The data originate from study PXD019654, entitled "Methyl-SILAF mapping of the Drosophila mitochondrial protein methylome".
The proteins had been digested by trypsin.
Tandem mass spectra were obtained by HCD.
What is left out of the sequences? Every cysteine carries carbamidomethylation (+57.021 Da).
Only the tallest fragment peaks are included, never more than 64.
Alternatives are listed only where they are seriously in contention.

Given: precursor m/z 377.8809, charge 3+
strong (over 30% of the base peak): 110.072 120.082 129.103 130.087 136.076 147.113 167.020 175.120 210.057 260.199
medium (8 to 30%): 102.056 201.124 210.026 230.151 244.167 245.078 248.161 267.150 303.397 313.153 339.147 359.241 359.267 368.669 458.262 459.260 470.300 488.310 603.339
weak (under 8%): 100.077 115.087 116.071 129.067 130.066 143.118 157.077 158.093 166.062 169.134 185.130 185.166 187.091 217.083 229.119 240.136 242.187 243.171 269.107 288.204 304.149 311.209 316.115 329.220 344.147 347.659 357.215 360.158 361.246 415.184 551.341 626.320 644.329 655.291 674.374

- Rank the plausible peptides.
  TKVEADEVLK, 0.99

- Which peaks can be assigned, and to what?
  m/z 102.056: immonium E
m/z 129.103: y1-H2O
m/z 130.087: y1-NH3
m/z 147.113: y1
m/z 230.151: b2
m/z 242.187: y2-H2O
m/z 243.171: y2-NH3
m/z 260.199: y2
m/z 311.209: b3-H2O
m/z 316.115: EAD internal
m/z 329.220: b3
m/z 344.147: DEV internal
m/z 357.215: KVE internal
m/z 359.267: y3
m/z 415.184: VEAD internal
m/z 458.262: b4
m/z 470.300: y4-H2O
m/z 488.310: y4
m/z 603.339: y5
m/z 626.320: b6-H2O
m/z 644.329: b6
m/z 674.374: y6

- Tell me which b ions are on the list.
  b2, b3, b4 and b6.

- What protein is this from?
  FI20020p1 (Nt5c, A1Z7V9), residues 193 to 202 (shared; other genes: 1).